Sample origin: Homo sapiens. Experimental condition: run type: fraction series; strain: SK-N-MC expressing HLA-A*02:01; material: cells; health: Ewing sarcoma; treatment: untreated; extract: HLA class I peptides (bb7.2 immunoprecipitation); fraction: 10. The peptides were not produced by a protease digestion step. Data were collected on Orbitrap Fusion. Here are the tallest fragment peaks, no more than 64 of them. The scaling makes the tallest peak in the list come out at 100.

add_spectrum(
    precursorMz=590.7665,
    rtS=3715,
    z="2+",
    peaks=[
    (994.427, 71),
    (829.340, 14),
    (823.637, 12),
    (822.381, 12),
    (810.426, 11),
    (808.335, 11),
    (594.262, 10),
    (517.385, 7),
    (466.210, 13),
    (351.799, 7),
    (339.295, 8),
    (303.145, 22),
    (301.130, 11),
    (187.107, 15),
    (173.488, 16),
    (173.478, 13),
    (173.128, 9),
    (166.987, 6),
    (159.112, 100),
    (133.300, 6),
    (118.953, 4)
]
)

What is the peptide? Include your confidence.
SVGDDLQYHF [near certain]

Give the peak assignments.
- a2, 159.112
- b2, 187.107
- internal YH, 301.130
- y2, 303.145
- y3, 466.210
- y4, 594.262
- y6, 822.381
- y8, 994.427

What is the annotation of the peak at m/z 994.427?
The identity of the m/z 994.427 peak is y8: the last 8 residues (GDDLQYHF), charge 1+.

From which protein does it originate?
Golgin-45 (BLZF1, Q9H2G9), residues 168 to 177.